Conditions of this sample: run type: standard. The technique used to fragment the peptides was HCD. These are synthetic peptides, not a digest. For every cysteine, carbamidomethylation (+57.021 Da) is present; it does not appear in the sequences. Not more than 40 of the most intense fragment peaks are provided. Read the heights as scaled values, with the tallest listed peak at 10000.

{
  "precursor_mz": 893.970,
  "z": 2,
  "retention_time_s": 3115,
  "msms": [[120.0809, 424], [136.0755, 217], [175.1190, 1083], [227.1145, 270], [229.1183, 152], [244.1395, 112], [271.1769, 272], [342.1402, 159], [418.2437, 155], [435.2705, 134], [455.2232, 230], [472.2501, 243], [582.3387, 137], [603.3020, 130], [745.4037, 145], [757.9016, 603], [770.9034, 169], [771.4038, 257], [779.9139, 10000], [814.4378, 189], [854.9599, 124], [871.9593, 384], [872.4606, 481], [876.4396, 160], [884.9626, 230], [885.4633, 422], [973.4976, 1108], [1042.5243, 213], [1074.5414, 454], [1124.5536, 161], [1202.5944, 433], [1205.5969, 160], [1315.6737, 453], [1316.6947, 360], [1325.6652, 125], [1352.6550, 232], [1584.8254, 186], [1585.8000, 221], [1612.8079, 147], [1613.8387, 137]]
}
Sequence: LDSRLQTPMYFFLR
How sure: 99%
Elemental formula: C83H127N21O21S; Calculated mass: 1785.9236 Da; Matched intensity: 86%
Explained peaks: 175.1190 -> y1 | 435.2705 -> y3 | 582.3387 -> y4 | 745.4037 -> y5 | 876.4396 -> y6 | 973.4976 -> y7 | 1074.5414 -> y8 | 1202.5944 -> y9 | 1315.6737 -> y10 | 779.9139 -> y12^2 | 229.1183 -> b2 | 472.2501 -> b4 | 814.4378 -> b7 | 1042.5243 -> b9 | 1205.5969 -> b10 | 603.3020 -> b10^2 | 1352.6550 -> b11 | 1612.8079 -> b13 | 271.1769 -> y2-17 | 418.2437 -> y3-17 | 770.9034 -> y12-18^2 | 771.4038 -> y12-17^2 | 455.2232 -> b4-17 | 1584.8254 -> a13 | 884.9626 -> parent-18^2 | 885.4633 -> parent-17^2 | 244.1395 -> int. SR | 120.0809 -> immonium F | 136.0755 -> immonium Y